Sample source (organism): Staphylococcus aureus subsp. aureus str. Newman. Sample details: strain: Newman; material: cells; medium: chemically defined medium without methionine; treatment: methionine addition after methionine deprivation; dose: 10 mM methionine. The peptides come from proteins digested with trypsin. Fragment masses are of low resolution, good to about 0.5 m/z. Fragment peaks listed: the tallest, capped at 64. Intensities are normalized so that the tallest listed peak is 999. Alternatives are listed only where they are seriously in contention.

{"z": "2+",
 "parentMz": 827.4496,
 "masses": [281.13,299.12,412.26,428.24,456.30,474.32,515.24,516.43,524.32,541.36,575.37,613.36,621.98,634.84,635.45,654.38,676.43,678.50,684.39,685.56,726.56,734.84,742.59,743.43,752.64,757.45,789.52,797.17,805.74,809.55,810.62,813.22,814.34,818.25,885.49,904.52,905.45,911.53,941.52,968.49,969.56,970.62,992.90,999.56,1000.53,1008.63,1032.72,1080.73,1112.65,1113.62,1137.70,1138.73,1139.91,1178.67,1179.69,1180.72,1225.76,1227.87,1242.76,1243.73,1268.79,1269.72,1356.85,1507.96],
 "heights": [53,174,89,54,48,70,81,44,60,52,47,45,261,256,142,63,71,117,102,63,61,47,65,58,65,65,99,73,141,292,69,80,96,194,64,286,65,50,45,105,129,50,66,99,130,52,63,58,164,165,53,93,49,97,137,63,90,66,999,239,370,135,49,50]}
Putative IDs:
1. [+26.0157]-NSAIPLKDLTNTNAR, probability 85%
Monoisotopic mass: 1652.8846 Da; Precursor mass error: +0.0 ppm; Matched intensity: 37%; Cleavages seen: 8 of 14; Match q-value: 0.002; Precursor neutral mass: 1652.885 Da
Annotated peaks:
1242.76: y11
904.52: y8
621.98: y11(2+)
1243.73: y11 13C
299.12: b3
678.50: y12(2+)
789.52: y7
1225.76: y11-NH3
412.26: b4
676.43: y6
905.45: y8 13C
757.45: y14(2+)
1032.72: y9
281.13: b3-H2O
575.37: y5